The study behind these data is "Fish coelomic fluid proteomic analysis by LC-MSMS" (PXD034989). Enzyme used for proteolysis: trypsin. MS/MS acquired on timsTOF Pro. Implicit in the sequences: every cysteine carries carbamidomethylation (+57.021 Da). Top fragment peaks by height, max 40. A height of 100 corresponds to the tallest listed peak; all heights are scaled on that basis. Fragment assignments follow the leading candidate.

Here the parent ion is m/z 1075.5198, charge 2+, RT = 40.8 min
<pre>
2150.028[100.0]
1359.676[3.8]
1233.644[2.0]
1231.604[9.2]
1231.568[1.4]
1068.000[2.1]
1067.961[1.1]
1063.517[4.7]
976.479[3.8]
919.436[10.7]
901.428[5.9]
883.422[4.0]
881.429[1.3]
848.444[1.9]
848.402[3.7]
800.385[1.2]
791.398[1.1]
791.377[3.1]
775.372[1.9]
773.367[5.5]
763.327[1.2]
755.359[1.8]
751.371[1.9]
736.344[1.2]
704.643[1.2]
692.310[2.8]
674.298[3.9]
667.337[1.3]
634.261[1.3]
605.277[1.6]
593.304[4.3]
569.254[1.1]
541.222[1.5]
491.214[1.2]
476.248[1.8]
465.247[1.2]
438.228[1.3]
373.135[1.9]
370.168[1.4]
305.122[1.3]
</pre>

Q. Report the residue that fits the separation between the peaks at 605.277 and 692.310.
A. The gap is 87.033, which matches serine (S), residue mass 87.032.

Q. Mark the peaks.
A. 593.304 y5, 751.371 y7, 976.479 y10, 1063.517 y11, 1231.604 y13, 1359.676 y15, 881.429 y19^2, 605.277 b6, 692.310 b7, 791.377 b8, 848.402 b9, 919.436 b10, 1231.568 b14, 674.298 b7-H2O, 773.367 b8-H2O, 901.428 b10-H2O, 2150.028 p

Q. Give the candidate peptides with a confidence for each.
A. LTSSDTSVGAPASGPASAGPYTR - near certain

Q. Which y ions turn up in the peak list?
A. y5, y7, y10, y11, y13, y15 and y19.

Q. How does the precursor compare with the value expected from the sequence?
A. The error is -1.7 ppm, given a calculated m/z of 1075.5216.

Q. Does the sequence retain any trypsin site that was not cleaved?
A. None.